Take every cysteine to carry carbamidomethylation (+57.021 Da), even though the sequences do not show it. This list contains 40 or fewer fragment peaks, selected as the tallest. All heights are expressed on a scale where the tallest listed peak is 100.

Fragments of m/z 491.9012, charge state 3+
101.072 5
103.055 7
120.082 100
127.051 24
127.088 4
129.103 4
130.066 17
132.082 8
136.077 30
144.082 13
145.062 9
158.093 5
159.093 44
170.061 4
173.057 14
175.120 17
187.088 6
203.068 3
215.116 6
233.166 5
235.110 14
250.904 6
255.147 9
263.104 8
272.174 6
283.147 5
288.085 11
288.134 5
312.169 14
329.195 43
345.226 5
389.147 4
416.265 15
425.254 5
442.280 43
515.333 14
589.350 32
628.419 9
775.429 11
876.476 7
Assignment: GDDFYTWFLGPR (very strong)
Calculated monoisotopic mass: 1472.6725 Da
Precursor mass error: +6.3 ppm
Bonds covered: 9 of 11
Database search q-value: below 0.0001
Organism: Candida albicans
Measured neutral mass: 1472.682 Da
Order not fixed by the main ion series: G1-D2, F4-Y5
Marked peaks: 120.082 -> immonium F | 136.077 -> immonium Y | 145.062 -> a2 | 158.093 -> y1-NH3 | 159.093 -> immonium W | 173.057 -> b2 | 175.120 -> y1 | 235.110 -> int. DF-CO | 255.147 -> y2-NH3 | 263.104 -> int. DF | 272.174 -> y2 | 288.085 -> b3 | 288.134 -> int. TW | 312.169 -> y3-NH3 | 329.195 -> y3 | 425.254 -> y4-NH3 | 442.280 -> y4 | 589.350 -> y5 | 775.429 -> y6 | 876.476 -> y7

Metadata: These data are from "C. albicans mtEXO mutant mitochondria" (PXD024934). Organism of origin: Candida albicans. Sample details: material: isolated mitochondria; extract: FASP trypsin digest. Enzymatic digestion was performed using trypsin. Fragmentation was carried out by HCD, with LTQ Orbitrap Elite as the instrument.